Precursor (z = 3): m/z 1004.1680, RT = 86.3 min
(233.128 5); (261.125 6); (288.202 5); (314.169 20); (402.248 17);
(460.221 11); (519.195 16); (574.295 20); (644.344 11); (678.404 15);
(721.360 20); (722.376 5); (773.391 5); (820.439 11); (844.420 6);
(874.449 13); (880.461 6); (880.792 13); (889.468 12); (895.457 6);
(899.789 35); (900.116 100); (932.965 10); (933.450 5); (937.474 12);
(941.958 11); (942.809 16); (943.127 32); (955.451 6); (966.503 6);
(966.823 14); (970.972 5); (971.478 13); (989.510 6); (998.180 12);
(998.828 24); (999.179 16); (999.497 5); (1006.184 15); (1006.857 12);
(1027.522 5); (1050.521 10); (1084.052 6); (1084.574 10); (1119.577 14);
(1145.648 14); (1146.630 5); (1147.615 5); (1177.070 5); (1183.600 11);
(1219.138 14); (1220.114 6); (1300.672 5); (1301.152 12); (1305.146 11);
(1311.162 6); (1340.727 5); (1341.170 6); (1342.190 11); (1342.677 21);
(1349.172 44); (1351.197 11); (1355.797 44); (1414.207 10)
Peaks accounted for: y2 +LR at 288.202, y3 +N at 402.248, y6 +FGD at 721.360, y7 +V at 820.439, y17++ at 970.972, y18++ +I at 1027.522, y19++ +L at 1084.052, y20++ +A at 1119.577, y21++ +Q at 1183.600, y22++ +A at 1219.138, y23++ +Y at 1300.672, y24++ +P at 1349.172, y24+++ at 899.789, y25+++ +E at 942.809, b3 +IAE at 314.169, b5 +PY at 574.295, b7 +AQ at 773.391, b8 +A at 844.420, y16-H2O++ at 933.450, precursor-H2O+++ at 998.180, internal PYAQ at 460.221, internal PYAQAL at 644.344, y24+++ 13C at 900.116
ID: IAEPYAQALIGLAQQQNLTEVFGDNLR plus a potassium ion in place of a proton (+37.956 Da), site not determined
Estimated confidence: about even

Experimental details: Organism of origin: Synechocystis sp. PCC 6803 substr. GT-S. Digestion enzyme: trypsin. Instrument for these spectra: Q Exactive HF.